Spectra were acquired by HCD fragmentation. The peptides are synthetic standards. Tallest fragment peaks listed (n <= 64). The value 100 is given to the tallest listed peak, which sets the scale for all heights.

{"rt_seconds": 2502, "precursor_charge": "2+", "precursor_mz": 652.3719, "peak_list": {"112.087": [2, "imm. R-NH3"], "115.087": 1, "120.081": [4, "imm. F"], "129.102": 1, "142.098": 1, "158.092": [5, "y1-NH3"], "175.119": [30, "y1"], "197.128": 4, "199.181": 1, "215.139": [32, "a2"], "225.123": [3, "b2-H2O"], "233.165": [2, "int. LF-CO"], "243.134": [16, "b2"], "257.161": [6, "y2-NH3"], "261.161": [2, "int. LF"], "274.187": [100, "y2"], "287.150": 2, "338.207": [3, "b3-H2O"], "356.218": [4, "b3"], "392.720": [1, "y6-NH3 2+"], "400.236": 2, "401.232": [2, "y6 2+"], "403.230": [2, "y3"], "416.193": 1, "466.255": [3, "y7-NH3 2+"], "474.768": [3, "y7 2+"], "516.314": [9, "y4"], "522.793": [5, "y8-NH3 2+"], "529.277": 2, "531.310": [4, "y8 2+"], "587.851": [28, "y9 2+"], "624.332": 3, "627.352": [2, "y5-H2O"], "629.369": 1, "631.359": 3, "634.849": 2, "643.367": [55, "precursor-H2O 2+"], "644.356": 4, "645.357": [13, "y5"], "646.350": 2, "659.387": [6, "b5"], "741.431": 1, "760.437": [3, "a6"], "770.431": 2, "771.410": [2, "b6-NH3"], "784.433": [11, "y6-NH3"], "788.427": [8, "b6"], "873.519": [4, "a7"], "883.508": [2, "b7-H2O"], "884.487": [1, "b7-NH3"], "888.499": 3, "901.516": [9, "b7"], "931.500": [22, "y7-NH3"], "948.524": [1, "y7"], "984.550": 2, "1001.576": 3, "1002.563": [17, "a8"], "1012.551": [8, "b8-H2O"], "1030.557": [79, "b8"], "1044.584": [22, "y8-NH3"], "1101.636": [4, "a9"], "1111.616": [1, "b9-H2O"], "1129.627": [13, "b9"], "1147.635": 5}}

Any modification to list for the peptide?
No, none to report.

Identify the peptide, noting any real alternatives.
1) EILFRELEVR 99%

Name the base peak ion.
m/z 274.187: y2, the last 2 residues (VR), charge 1+.